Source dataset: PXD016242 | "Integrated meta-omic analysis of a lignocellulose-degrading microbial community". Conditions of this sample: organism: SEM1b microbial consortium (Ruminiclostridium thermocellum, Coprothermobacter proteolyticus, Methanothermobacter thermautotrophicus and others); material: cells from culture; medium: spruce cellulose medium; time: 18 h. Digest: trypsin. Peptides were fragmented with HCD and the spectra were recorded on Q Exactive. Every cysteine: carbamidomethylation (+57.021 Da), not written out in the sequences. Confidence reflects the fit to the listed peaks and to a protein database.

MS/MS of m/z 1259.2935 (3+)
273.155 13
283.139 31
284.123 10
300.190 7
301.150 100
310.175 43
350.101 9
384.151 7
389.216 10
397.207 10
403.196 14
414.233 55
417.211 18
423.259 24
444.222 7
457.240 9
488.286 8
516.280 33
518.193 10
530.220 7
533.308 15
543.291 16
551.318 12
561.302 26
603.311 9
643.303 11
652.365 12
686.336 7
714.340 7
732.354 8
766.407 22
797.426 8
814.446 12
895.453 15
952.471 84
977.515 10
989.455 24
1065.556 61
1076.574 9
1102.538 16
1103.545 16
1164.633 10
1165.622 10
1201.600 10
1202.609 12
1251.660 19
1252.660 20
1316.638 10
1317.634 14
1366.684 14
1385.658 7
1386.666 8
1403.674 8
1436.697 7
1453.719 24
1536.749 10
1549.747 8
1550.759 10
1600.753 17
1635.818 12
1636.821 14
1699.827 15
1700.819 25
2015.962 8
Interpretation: NSVLFPGVYVSEGAEIVDSIVM(ox)SDSVIGENTQIYK, 0.99
Modifications: oxidation on M22; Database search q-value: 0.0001; Protein match: Glucose-1-phosphate adenylyltransferase (glgC, A3DK82); Protein positions: 310-344; Organism: Acetivibrio thermocellus; Residues whose order the peaks leave open: N1-V3, P6-V8, S11-E15, I16-I20, Y34-K35
Peak assignments: 310.175 y2; 423.259 y3; 551.318 y4; 652.365 y5; 766.407 y6; 895.453 y7; 952.471 y8; 1065.556 y9; 1164.633 y10; 1251.660 y11; 1366.684 y12; 1453.719 y13; 1600.753 y14; 1699.827 y15; 301.150 b3; 414.233 b4; 561.302 b5; 814.446 b8; 977.515 b9; 1076.574 b10; 1549.747 b15; 533.308 y4-H2O; 1436.697 y13-NH3; 1536.749 y14-CH4SO; 1635.818 y15-CH4SO; 1550.759 y29-H2O^2; 283.139 b3-H2O; 284.123 b3-NH3; 397.207 b4-NH3; 543.291 b5-H2O; 797.426 b8-NH3; 1403.674 b14-NH3; 273.155 a3; 300.190 internal SVL; 350.101 internal M(ox)SD; 417.211 internal PGVY; 457.240 internal NTQI; 516.280 internal PGVYV; 603.311 internal PGVYVS; 1252.660 y11 13C; 1636.821 y15-CH4SO 13C; 1700.819 y15 13C